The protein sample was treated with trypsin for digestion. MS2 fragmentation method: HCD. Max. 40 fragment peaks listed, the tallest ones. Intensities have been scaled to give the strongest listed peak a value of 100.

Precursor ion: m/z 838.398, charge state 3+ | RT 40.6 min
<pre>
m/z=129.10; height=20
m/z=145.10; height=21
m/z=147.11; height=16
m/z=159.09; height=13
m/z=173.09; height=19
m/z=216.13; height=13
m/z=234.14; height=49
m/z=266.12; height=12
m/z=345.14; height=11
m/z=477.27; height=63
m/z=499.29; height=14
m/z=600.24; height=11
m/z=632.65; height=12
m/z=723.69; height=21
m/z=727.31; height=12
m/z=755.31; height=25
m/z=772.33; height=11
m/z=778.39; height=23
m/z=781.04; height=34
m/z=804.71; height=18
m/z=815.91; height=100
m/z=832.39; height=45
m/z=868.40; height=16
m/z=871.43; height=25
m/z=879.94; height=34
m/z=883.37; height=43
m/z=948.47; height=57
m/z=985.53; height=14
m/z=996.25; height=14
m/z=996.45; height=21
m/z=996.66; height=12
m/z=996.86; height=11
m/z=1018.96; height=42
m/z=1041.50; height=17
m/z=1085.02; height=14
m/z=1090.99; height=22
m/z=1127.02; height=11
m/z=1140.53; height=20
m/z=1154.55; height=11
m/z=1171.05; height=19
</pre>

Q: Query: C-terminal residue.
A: Lysine [K].

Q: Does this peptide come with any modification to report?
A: No, nothing to report.

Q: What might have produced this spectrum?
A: TAGDSWHQPSLFRHDSVDSGVSK
Estimated confidence: 99%

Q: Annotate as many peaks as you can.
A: 129.10 = y1-H2O; 145.10 = a2; 147.11 = y1; 159.09 = immonium W; 173.09 = b2; 216.13 = y2-H2O; 234.14 = y2; 266.12 = int HQ; 345.14 = b4; 477.27 = y5; 600.24 = b6-H2O; 727.31 = a7; 755.31 = b7; 778.39 = y8; 781.04 = y21 3+; 804.71 = y22 3+; 815.91 = y15 2+; 832.39 = precursor-H2O 3+; 868.40 = b15 2+; 871.43 = y16-NH3 2+; 879.94 = y16 2+; 883.37 = b8; 948.47 = y17 2+; 1018.96 = b18 2+; 1041.50 = y18 2+; 1085.02 = y19 2+; 1090.99 = b20 2+; 1140.53 = b21 2+; 1171.05 = y21 2+